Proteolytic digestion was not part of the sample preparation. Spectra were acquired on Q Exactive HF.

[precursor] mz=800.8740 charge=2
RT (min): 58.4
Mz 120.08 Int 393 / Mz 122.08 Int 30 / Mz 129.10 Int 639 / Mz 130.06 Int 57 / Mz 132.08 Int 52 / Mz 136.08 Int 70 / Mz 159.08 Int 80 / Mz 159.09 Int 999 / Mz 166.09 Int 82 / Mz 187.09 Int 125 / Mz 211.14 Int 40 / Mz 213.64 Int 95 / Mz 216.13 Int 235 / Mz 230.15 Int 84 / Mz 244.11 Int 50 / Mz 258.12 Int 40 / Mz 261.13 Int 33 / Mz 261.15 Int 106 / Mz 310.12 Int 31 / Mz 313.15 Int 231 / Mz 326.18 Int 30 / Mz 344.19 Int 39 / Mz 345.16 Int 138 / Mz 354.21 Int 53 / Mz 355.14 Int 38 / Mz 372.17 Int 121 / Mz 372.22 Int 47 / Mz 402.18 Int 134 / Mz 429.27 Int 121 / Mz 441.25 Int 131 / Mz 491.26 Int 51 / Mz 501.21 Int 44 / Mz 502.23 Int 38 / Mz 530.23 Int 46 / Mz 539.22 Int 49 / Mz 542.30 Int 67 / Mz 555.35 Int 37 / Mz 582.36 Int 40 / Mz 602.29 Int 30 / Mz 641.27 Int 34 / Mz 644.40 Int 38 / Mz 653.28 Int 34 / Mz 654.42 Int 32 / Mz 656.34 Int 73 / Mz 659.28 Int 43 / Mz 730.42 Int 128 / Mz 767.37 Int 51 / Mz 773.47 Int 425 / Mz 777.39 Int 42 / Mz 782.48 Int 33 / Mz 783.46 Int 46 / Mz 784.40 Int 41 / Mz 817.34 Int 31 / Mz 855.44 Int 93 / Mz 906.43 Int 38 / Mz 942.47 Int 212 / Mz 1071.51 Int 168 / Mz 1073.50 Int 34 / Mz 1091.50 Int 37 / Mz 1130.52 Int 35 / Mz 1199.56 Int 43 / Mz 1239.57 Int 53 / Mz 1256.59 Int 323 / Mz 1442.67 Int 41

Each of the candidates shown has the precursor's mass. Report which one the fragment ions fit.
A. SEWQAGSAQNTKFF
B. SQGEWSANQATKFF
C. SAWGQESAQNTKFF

Candidate C: SAWGQESAQNTKFF.

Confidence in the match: 99%
Peak labels: 166.09 is y(1), 313.15 is y(2), 441.25 is y(3), 542.30 is y(4), 656.34 is y(5), 784.40 is y(6), 855.44 is y(7), 942.47 is y(8), 1071.51 is y(9), 1199.56 is y(10), 1256.59 is y(11), 1442.67 is y(12), 159.08 is b(2), 345.16 is b(3), 402.18 is b(4), 530.23 is b(5), 659.28 is b(6), 817.34 is b(8), 767.37 is y(6)-NH3, 1239.57 is y(11)-NH3, 641.27 is b(6)-H2O, 230.15 is int. TK, 244.11 is int. WG, 258.12 is int. AW, 326.18 is int. NTK-H2O, 344.19 is int. NTK, 372.17 is int. WGQ, 491.26 is int. NTKF, 501.21 is int. WGQE, 120.08 is F immonium, 159.09 is W immonium